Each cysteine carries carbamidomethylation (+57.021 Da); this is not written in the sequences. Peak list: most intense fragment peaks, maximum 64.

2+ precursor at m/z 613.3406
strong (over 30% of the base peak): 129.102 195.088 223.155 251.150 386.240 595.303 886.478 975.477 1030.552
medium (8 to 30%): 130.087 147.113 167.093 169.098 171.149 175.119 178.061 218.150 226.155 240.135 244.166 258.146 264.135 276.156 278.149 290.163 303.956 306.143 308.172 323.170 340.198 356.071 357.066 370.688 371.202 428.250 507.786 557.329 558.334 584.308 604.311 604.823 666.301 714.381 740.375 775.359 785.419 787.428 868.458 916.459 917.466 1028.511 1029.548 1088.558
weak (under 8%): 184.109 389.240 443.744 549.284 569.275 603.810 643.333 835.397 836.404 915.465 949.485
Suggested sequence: NPKPATVFSHK
Assignment confidence: 90%
Close rivals: none in contention
Modified residues: none; Calculated monoisotopic mass: 1224.6615 Da; Precursor error: +4.2 ppm; Matched intensity: 22%; Bond coverage: 4 of 10; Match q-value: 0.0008; Source protein: GPI-anchor transamidase (PIGK, Q92643); Residues: 96-106; Protein's organism: Homo sapiens; Precursor neutral mass: 1224.667 Da
Annotation: 129.102 y1-H2O; 130.087 y1-NH3; 147.113 y1; 184.109 a2; 323.170 b3-NH3; 340.198 b3; 371.202 y3; 443.744 y8^2; 507.786 y9^2; 604.823 prec-NH3^2; 868.458 y8-H2O; 886.478 y8

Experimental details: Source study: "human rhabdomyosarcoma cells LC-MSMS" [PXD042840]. Source organism: Homo sapiens. Sample details: strain: RD cell line; EV-A71 strain H; material: cells; medium: DMEM with 2% FBS; treatment: EV-A71 infection + vehicle (PBS); dose: MOI 0.01; time: 24 h. Digestion of the proteins employed trypsin. Spectra from Q Exactive HF, fragmentation method HCD.